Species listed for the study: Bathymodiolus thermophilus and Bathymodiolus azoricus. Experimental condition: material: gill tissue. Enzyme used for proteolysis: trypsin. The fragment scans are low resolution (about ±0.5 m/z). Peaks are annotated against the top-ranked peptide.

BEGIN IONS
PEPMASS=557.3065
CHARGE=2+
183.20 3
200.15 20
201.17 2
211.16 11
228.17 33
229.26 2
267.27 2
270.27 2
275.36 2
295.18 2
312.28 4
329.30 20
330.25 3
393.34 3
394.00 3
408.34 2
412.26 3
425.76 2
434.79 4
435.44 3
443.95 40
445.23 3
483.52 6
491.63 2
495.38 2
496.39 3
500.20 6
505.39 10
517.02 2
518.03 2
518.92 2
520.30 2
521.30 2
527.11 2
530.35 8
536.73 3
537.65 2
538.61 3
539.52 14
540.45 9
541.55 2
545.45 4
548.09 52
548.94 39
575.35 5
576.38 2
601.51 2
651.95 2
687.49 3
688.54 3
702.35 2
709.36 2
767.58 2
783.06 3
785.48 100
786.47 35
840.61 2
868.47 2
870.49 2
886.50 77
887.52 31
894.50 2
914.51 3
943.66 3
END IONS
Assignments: 200.15 (a_2+), 211.16 (b_2-NH3+), 228.17 (b_2+), 312.28 (b_3-NH3+), 329.30 (b_3+), 393.34 (y_7++), 412.26 (y_4+), 443.95 (y_8++), 521.30 (b_5-H2O+), 539.52 (b_5+), 548.09 (p-H2O++), 575.35 (y_5+), 576.38 (y_5+ 13C), 688.54 (y_6+), 785.48 (y_7+), 786.47 (y_7+ 13C), 886.50 (y_8+), 887.52 (y_8+ 13C)
Ranked matches:
#1 NITPIYHAGK (99%)
Chemical formula: C51H80N14O14; Monoisotopic mass: 1112.5978 Da; Precursor error: +0.5 ppm; Explained intensity: 73%; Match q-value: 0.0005; Measured neutral mass: 1112.598 Da